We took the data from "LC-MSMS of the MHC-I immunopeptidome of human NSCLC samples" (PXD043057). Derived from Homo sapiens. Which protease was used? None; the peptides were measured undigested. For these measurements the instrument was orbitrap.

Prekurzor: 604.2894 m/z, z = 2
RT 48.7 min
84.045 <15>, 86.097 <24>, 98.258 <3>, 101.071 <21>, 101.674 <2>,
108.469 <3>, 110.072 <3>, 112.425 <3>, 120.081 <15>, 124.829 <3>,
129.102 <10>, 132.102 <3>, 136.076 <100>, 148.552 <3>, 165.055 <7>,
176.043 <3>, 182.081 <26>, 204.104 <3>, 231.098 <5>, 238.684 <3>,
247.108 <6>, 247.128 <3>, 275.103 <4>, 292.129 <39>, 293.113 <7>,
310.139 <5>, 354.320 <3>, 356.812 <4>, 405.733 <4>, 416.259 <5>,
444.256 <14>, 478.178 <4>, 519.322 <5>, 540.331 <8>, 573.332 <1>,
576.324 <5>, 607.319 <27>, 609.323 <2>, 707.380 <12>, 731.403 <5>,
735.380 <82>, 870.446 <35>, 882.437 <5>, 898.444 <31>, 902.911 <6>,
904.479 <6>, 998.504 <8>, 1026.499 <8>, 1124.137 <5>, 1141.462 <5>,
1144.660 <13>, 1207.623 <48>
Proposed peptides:
1. SRTVYQYQY (confident, 99%)
Modified residues: none
Chemical formula: C55H78N14O17
Precursor mass error: -2.2 ppm
Protein: Receptor-type tyrosine-protein phosphatase C (PTPRC, P08575)
Residues the ladder does not order: S1-V4
Marked peaks:
mz,ion
182.081,y1
310.139,y2
444.256,b4
607.319,b5
735.380,b6
898.444,b7
1026.499,b8
292.129,y2-H2O
293.113,y2-NH3
416.259,a4
707.380,a6
870.446,a7
998.504,a8
84.045,imm Q-NH3
101.071,imm Q
136.076,imm Y